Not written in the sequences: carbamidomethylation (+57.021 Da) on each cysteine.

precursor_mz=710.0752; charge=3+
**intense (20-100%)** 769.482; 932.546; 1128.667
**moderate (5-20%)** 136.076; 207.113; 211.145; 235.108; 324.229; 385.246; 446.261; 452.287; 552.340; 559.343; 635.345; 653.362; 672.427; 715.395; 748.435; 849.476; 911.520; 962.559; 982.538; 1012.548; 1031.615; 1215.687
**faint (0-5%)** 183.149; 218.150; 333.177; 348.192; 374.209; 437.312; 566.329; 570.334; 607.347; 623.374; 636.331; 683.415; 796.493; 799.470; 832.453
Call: AYLPLIQNSPVYPLILDAK
How sure: firm, 99%
Modified residues: none
Error: +2.7 ppm
Matched intensity: 83%
Bond coverage: 12 of 18
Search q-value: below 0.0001
Species: Toxoplasma gondii
Ion assignments: y2 = 218.15 | y3 = 333.18 | y4 = 446.26 | y5 = 559.34 | y6 = 672.43 | y7 = 769.48 | y7^2+ = 385.25 | y8 = 932.55 | y9 = 1031.62 | y10 = 1128.67 | b2 = 235.11 | b3 = 348.19 | b7 = 799.47 | b9-18 = 982.54 | a2 = 207.11 | int. LP-28 = 183.15 | int. LP = 211.15 | int. LPL = 324.23 | int. YLP = 374.21 | int. LPLI = 437.31 | int. PLIQ = 452.29 | int. PLILD = 552.34 | int. PLIQN = 566.33 | int. PLILDA = 623.37 | int. PLIQNS = 653.36 | int. PVYPLI = 683.42 | imm(Y) = 136.08

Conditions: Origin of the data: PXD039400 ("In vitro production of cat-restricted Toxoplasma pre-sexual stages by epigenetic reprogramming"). The study's record names Homo sapiens and Toxoplasma gondii RH. Conditions of this sample: strain: RH AP2XII-1 mAID / AP2XI-2 mAID; material: infected human foreskin fibroblast cells; genotype: AP2XII-1 and AP2XI-2 conditional double knockdown (auxin-inducible degron); treatment: indole-3-acetic acid (AP2 depletion); time: 48 h; medium: DMEM with 10% fetal bovine serum. Protease used: trypsin. The instrument used was Q Exactive HF.